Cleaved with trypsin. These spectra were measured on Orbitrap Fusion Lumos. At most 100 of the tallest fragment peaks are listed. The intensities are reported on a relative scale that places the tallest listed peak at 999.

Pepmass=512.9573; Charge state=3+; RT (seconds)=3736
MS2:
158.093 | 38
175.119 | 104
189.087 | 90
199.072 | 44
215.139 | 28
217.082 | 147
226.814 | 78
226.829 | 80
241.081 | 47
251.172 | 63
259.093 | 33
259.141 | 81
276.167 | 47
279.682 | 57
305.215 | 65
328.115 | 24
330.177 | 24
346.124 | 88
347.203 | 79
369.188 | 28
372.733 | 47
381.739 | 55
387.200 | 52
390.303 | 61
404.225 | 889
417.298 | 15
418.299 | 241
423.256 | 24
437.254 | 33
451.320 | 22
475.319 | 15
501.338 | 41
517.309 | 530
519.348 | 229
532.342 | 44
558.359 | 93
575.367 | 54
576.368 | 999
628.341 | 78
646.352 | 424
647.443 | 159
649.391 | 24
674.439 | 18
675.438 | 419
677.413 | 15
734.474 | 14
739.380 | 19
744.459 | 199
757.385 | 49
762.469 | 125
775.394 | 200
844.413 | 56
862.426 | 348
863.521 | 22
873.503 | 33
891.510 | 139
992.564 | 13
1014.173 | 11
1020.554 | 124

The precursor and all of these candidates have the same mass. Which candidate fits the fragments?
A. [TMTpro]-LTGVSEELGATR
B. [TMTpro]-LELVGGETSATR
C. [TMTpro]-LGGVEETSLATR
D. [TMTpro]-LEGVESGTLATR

Option: A; peptide: [TMTpro]-LTGVSEELGATR. b and y ions matched to peaks: 15 for A, 4 for B, 6 for C and 4 for D.

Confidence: 99%
Ions assigned:
y1-NH3+	158.093
y1+	175.119
int SE-CO	189.087
int SE-H2O	199.072
int SE	217.082
int EE-H2O	241.081
int EE	259.093
y2-NH3+	259.141
y2+	276.167
tag ion	305.215
int SEE-H2O	328.115
y3-NH3+	330.177
int SEE	346.124
y3+	347.203
y4-NH3+	387.200
a1+	390.303
y4+	404.225
b1+	418.299
b2-H2O+	501.338
y5+	517.309
b2+	519.348
b3-H2O+	558.359
b3+	576.368
y6-H2O+	628.341
y6+	646.352
a4+	647.443
b4+	675.438
a5+	734.474
b5-H2O+	744.459
y7-H2O+	757.385
b5+	762.469
y7+	775.394
y8-H2O+	844.413
y8+	862.426
a6+	863.521
b6-H2O+	873.503
b6+	891.510
a7+	992.564
b7+	1020.554